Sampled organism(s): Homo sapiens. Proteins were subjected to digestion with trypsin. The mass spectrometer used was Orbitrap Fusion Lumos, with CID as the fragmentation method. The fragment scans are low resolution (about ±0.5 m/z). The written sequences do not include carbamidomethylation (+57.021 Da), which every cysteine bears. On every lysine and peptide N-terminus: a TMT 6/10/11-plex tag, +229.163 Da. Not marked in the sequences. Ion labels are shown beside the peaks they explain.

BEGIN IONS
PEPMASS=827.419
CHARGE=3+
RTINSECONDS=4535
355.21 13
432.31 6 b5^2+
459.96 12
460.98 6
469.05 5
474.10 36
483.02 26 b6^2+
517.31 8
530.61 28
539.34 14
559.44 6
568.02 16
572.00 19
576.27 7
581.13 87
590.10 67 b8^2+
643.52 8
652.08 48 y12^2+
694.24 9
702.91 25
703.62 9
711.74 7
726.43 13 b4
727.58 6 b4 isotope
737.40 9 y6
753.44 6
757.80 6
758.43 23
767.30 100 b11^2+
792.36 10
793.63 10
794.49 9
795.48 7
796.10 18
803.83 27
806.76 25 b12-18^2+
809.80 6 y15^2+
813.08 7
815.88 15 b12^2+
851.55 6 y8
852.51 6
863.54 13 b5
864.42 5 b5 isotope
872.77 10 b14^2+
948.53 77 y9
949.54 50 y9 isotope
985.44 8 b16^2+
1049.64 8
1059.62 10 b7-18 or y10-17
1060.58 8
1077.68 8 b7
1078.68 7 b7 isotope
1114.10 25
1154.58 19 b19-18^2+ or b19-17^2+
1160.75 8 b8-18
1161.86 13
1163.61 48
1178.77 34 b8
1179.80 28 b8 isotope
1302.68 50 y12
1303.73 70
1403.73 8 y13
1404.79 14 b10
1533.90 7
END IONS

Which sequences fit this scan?
YLYGHTLTPEQPGGPQQEVH, probability 99%

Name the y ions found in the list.
y6, y8, y9, y12, y13 and y15.

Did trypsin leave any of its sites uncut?
None present.